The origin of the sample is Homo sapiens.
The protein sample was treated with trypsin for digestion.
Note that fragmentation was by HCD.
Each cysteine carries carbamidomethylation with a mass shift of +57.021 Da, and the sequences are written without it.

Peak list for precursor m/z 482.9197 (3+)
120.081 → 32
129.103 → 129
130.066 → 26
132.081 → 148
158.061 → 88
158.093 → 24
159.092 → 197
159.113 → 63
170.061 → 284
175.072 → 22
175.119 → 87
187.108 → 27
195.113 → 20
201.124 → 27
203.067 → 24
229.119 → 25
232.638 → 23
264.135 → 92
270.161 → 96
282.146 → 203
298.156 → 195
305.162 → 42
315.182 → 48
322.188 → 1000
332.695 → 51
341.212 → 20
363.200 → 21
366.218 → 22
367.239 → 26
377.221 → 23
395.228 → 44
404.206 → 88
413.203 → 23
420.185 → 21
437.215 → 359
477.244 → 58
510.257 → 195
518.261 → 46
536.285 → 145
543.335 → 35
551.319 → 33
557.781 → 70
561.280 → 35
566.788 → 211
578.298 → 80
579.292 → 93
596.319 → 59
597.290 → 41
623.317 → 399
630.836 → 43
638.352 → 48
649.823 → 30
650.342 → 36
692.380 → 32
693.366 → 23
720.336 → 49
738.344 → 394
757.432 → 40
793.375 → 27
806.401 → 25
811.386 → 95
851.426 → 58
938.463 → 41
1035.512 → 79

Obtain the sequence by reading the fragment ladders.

Taking the precursor at m/z 482.9197 with its charge of 3+, we get a neutral mass of 1445.737 Da.

y ions in order from the C-terminus, measured from water plus a proton (19.018):
y1 175.119: +156.101 = R
y2 322.188: +147.069 = F
y3 437.215: +115.027 = D
y4 536.285: +99.070 = V
y5 623.317: +87.032 = S
y6 738.344: +115.027 = possibly D
y7 851.426: +113.082 = L/I
y8 938.463: +87.037 = S
y9 1035.512: +97.049 = P
Difference between MH+ and the last y ion: 411.23 = a gap, not read here

b fragments, read from the N-terminus, starting with one proton (1.007):
b2 315.182: +314.175 = a mass that would fit K + W
b(n) 596.319: +281.137 = a gap, not read here

The complement of y 1035.512 lies 97.06 from b 315.182: P

The steps fix [314.175]PPSL[115.027]SVDFR, where a mass stands for residues that they leave open. L = Leu or Ile.

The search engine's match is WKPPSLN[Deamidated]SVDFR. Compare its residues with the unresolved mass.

WK accounts for the 314.175 gap (calc. 314.174).
N[Deamidated] accounts for the 115.027 gap (calc. 115.027).
The whole peptide comes to 1445.730 Da, against 1445.737 measured.

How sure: 0.99
Peaks accounted for:
m/z 120.081: imm F
m/z 158.093: b2 2+
m/z 159.092: imm W
m/z 159.113: internal SV-CO
m/z 175.072: internal N[Deamidated]S-CO
m/z 175.119: y1
m/z 187.108: internal SV
m/z 195.113: internal PP
m/z 201.124: internal SL
m/z 203.067: internal N[Deamidated]S
m/z 229.119: internal LN[Deamidated]
m/z 264.135: internal PPS-H2O
m/z 282.146: internal PPS
m/z 298.156: b2-NH3
m/z 305.162: y2-NH3
m/z 315.182: b2
m/z 322.188: y2
m/z 395.228: internal PPSL
m/z 404.206: b7-NH3 2+
m/z 413.203: internal PSLN[Deamidated]
m/z 420.185: y3-NH3
m/z 437.215: y3
m/z 477.244: parent-NH3 3+
m/z 510.257: internal PPSLN[Deamidated]
m/z 518.261: y9 2+
m/z 536.285: y4
m/z 557.781: y10-H2O 2+
m/z 566.788: y10 2+
m/z 579.292: b5-NH3
m/z 596.319: b5
m/z 597.290: internal PPSLN[Deamidated]S
m/z 623.317: y5
m/z 630.836: y11 2+
m/z 692.380: b6-NH3
m/z 720.336: y6-H2O
m/z 738.344: y6
m/z 851.426: y7
m/z 938.463: y8
m/z 1035.512: y9